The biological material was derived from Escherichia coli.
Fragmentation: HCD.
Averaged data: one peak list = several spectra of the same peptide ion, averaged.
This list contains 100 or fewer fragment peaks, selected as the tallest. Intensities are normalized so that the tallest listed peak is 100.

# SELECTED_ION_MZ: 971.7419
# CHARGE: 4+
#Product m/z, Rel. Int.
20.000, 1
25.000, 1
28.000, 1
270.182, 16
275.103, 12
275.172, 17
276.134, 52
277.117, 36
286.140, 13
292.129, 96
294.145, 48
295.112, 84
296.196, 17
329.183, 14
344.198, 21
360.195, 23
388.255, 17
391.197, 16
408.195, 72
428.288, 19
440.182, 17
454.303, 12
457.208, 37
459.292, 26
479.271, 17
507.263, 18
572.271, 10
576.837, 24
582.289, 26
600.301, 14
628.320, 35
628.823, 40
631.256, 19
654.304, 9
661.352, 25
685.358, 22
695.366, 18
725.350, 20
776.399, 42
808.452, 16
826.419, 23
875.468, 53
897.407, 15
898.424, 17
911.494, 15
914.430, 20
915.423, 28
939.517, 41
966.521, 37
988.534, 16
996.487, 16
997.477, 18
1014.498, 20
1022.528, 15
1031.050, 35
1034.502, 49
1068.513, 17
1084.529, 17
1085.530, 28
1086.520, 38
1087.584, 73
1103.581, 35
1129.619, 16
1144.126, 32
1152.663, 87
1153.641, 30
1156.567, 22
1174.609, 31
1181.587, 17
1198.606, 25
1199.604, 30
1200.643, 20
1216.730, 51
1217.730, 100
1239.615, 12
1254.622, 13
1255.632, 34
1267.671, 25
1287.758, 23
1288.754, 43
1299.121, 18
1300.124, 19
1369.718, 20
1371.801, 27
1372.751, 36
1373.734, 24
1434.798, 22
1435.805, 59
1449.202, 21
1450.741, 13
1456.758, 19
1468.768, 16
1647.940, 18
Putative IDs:
  ISLDEAM[Oxidation]ASGHVKEQDLVQPFVEGLADIVDMAAIQK, 0.90
Modified residues: oxidation on M7
Molecular formula: C169H275N43O57S2
Calculated monoisotopic mass: 3882.9383 Da
Bond coverage: 14 of 35
From protein: Phosphoglucomutase (pgm, P36938)
Location: 191-226
Order not shown by the fragments: I1-E14, Q15-L17, V18-Q19, P20-F21, V22-G24, M31-A32, Q35-K36
Labelled peaks: y8 at 875.468, b19(2+) at 1034.502, y7 at 776.399, y10 at 1103.581, y11 at 1174.609, y4 at 459.292, y6 at 661.352, b21(2+) at 1156.567, y22(2+) at 1200.643, y25-H2O(2+) at 1369.718, y14-NH3 at 1456.758, b24(2+) at 1299.121, b3-H2O at 296.196, y2 at 275.172, y3 at 388.255, y9 at 988.534, y19(2+) at 1022.528